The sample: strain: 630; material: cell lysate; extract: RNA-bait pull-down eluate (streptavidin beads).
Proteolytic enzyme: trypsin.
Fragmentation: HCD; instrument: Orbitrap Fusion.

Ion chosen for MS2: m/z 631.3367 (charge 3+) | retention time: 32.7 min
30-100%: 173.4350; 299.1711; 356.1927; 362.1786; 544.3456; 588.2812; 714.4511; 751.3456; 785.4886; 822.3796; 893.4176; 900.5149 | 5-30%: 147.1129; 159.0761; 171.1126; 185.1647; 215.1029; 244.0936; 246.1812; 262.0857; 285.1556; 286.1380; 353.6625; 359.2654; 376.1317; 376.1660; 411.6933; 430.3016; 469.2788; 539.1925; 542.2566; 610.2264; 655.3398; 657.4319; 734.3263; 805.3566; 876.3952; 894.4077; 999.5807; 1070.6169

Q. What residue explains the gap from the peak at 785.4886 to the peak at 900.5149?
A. The gap comes to 115.0263. The residue that fits is aspartate (D), residue mass 115.0269.

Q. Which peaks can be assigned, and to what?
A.
147.11  y(1)
171.11  internal AV
185.16  a(2)
215.10  internal VD
244.09  internal DAG
246.18  y(2)
262.09  internal NM(+15.99)
285.16  internal GIN
286.14  internal AVD
299.17  internal INA
356.19  internal AGIN
359.27  y(3)
376.13  internal NM(+15.99)N
430.30  y(4)
539.19  internal NM(+15.99)NY
544.35  y(5)
588.28  b(5)
657.43  y(6)
714.45  y(7)
751.35  b(6)
785.49  y(8)
805.36  b(7)-NH3
822.38  b(7)
876.40  b(8)-NH3
893.42  b(8)
900.51  y(9)
999.58  y(10)
1070.62  y(11)

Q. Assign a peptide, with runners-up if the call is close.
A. IVNM(+15.99)NYAAVDAGINALVK [0.99]